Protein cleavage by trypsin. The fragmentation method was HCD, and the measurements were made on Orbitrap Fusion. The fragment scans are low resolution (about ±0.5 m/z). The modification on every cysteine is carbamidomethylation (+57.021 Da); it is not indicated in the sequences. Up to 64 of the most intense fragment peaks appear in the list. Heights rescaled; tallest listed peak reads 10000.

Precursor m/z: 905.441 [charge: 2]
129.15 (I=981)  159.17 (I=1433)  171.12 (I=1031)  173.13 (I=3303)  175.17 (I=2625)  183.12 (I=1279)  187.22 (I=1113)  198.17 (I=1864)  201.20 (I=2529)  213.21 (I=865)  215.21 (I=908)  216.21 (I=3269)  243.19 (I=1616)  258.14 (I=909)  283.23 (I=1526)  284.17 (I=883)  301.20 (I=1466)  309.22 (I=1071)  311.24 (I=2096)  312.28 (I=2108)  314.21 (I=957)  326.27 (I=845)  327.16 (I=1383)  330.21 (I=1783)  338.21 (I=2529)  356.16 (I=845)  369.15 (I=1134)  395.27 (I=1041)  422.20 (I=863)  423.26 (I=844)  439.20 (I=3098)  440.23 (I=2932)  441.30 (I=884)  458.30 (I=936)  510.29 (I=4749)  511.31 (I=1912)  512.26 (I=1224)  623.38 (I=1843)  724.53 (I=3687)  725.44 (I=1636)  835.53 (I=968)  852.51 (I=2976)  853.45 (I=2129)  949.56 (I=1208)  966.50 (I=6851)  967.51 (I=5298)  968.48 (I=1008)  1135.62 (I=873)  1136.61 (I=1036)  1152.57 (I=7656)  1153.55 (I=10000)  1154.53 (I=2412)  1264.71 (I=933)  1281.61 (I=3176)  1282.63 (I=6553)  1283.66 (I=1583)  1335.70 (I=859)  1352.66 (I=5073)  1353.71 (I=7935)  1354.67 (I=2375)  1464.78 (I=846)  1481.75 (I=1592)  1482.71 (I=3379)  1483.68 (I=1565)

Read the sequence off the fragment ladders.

The neutral mass is 1808.867 Da for the 2+ precursor at m/z 905.441.

y series, C-terminal end first, starting from the mass of water plus a proton (19.018):
y1 175.17: +156.15 = R
y2 338.21: +163.04 = Y
y3 439.20: +100.99 = T
y4 510.29: +71.09 = A
y5 623.38: +113.09 = L/I
y6 724.53: +101.15 = T
y7 852.51: +127.98 = K/Q
y8 966.50: +113.99 = N
y9 1152.57: +186.07 = W
y10 1281.61: +129.04 = E
y11 1352.66: +71.05 = A
y12 1481.75: +129.09 = E
From the end of the y ladder to the whole peptide (MH+): 328.12 = a gap of unknown composition

b series | from N-terminus | start H+ (1.007):
b? 129.15: +128.14 = a gap that fits K/Q, or A + G (order open)
b? 216.21: +87.06 = S
b? 458.30: +242.09 = a gap that fits E + L/I, or K/Q + N (order open)

From b 216.21, y 1481.75 and the neutral mass: 112.92 = L/I

The steps fix [128.14]SLEAEWN(K/Q)TLATYR, where a mass stands for residues that they leave open. L = Leu or Ile.

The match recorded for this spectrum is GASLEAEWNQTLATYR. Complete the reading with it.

Gap 128.14 -> GA (128.059)
The whole peptide comes to 1808.869 Da, against 1808.867 measured.

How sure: confident, 99%
Fragment matches: 1353.71 = b13-H2O | 1152.57 = y9 | 966.50 = y8 | 1282.63 = b12-H2O | 967.51 = y8 13C | 1352.66 = y11 | 510.29 = y4 | 724.53 = y6 | 216.21 = b3 | 1281.61 = y10 | 439.20 = y3 | 852.51 = y7 | 175.17 = y1 | 338.21 = y2 | 311.24 = b4-H2O | 198.17 = b3-H2O | 623.38 = y5 | 725.44 = y6 13C | 1481.75 = y12 | 1283.66 = b12-H2O 13C | 301.20 = a4 | 159.17 = imm W | 129.15 = b2 | 835.53 = y7-NH3 | 458.30 = b5 | 1135.62 = y9-NH3 | 422.20 = y3-NH3 | 1335.70 = y11-NH3